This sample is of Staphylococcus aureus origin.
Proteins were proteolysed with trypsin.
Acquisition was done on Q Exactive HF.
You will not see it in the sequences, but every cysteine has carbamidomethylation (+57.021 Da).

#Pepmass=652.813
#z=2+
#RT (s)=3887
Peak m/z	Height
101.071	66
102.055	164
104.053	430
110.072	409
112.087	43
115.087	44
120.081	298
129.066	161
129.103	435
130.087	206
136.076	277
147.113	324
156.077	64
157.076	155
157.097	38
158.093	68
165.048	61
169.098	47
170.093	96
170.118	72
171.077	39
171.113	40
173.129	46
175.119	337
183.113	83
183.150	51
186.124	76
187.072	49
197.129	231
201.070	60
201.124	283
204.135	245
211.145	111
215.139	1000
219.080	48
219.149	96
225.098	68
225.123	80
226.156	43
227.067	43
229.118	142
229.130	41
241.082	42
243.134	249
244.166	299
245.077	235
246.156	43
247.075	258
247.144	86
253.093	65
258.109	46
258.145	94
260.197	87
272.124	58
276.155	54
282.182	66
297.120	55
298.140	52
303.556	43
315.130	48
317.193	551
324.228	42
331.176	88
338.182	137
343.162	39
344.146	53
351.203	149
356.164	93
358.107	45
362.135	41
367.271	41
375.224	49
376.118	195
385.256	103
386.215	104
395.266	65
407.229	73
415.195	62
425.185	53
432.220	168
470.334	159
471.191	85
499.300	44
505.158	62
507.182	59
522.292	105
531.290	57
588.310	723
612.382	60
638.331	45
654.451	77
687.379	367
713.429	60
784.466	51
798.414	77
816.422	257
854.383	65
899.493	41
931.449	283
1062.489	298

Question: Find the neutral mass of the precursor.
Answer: 1303.611 Da. Working: subtract the proton mass 1.00728 from the m/z, then multiply by 2.

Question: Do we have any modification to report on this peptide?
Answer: No, nothing to report.

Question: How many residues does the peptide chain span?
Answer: 12 residues in total.

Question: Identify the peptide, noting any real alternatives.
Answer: EIMDEVGVDAAR
Probability correct: 0.99
Could also be: n/a

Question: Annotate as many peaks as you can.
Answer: 175.119 [y1] | 246.156 [y2] | 317.193 [y3] | 432.220 [y4] | 531.290 [y5] | 588.310 [y6] | 687.379 [y7] | 816.422 [y8] | 931.449 [y9] | 1062.489 [y10] | 243.134 [b2] | 158.093 [y1-NH3] | 229.130 [y2-NH3] | 415.195 [y4-NH3] | 798.414 [y8-H2O] | 225.123 [b2-H2O] | 356.164 [b3-H2O] | 471.191 [b4-H2O] | 102.055 [a1] | 215.139 [a2] | 258.109 [int(DAA)] | 272.124 [int(GVD)] | 343.162 [int(GVDA)] | 344.146 [int(DEV)] | 358.107 [int(MDE-H2O)] | 376.118 [int(MDE)] | 104.053 [Imm-M] | 112.087 [Imm-R-NH3]

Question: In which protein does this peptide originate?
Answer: Arginine--tRNA ligase (argS, Q932F6), residues 393 to 404.

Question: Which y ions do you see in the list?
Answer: y1, y2, y3, y4, y5, y6, y7, y8, y9 and y10.

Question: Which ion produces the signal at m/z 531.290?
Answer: The ion at m/z 531.290 is y5, corresponding to the last 5 residues (VDAAR), charge 1+.

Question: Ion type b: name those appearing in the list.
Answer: b2.